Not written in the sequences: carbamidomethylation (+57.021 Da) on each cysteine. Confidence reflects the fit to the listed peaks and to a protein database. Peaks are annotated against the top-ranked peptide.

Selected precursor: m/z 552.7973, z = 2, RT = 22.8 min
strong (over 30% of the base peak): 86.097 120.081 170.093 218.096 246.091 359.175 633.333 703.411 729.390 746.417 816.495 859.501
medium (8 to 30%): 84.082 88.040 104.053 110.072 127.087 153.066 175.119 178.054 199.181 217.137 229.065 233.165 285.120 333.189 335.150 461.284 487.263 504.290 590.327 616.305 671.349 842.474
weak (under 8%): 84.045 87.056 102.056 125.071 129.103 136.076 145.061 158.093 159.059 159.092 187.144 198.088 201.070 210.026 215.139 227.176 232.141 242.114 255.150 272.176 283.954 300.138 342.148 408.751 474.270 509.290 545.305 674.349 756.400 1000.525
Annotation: y1 +R at 175.119 | y3 +GT at 333.189 | y4 +K[Carbamyl] at 504.290 | y5 +E at 633.333 | y6 +L at 746.417 | y7 +I at 859.501 | b2 +NM at 246.091 | b3 +I at 359.175 | y1-NH3 at 158.093 | y4-NH3 at 487.263 | y5-NH3 at 616.305 | y6-NH3 at 729.390 | y7-NH3 at 842.474 | b2-NH3 at 229.065 | b3-NH3 at 342.148 | a1 at 87.056 | a2 at 218.096 | IL-CO internal at 199.181 | IL internal at 227.176 | imm. E-H2O at 84.045 | imm. L/I at 86.097 | imm. E at 102.056 | imm. M at 104.053
Peptide: NMILEK[Carbamyl]GTR [0.90]
Molecular formula: C45H81N15O15S; Calculated monoisotopic mass: 1103.5757 Da; Intensity explained: 55%; Backbone bonds with an ion: 6 of 8; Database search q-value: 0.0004; From protein: Polyribonucleotide nucleotidyltransferase (pnp, A0A0S4KMU0); Residues: 305-313; Observed mass: 1103.580 Da

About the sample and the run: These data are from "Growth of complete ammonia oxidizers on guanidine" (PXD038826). Sample from Candidatus Nitrospira inopinata. Proteomics of the comammox bacterium Nitrospira inopinata grown on guanidine or ammonium as sole substrate. The design compares protein expression between the two substrate treatments, with replicate cultures. Proteins were proteolysed with trypsin. How were the spectra acquired? On Q Exactive HF, using HCD.